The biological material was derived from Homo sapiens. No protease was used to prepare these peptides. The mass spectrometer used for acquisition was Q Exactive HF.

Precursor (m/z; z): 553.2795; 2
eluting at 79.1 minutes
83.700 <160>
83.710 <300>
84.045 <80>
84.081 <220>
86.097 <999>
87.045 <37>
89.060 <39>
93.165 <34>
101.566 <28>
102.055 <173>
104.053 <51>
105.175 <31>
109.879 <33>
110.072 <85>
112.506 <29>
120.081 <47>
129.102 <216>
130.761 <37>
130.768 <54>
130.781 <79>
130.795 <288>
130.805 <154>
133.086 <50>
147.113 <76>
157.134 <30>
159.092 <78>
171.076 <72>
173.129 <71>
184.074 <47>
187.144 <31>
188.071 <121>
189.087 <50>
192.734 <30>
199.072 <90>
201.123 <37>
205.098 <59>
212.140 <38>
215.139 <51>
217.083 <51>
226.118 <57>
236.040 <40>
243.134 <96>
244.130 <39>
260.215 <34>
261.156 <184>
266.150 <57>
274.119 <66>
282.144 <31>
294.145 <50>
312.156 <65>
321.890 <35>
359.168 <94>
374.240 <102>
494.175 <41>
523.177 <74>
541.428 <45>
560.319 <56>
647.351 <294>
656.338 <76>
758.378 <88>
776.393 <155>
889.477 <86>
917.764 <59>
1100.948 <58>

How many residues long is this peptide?
The peptide is 9 residues long.

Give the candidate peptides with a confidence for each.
{"ESLESWLNK": "99%"}

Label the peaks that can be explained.
* 84.045 = E-H2O immonium
* 84.081 = K-NH3 immonium
* 86.097 = L/I immonium
* 102.055 = a1
* 129.102 = y1-H2O
* 147.113 = y1
* 159.092 = W immonium
* 173.129 = internal SL-CO
* 189.087 = a2
* 199.072 = b2-H2O
* 201.123 = internal SL
* 215.139 = internal LE-CO
* 217.083 = b2
* 243.134 = internal LE
* 244.130 = y2-NH3
* 261.156 = y2
* 274.119 = internal SW
* 312.156 = b3-H2O
* 374.240 = y3
* 560.319 = y4
* 647.351 = y5
* 758.378 = y6-H2O
* 776.393 = y6
* 889.477 = y7

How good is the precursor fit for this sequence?
That is an error of -0.6 ppm, since the calculated m/z is 553.2798.

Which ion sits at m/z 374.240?
The peak at m/z 374.240 is assigned to y3, which represents the last 3 residues (LNK), charge 1+.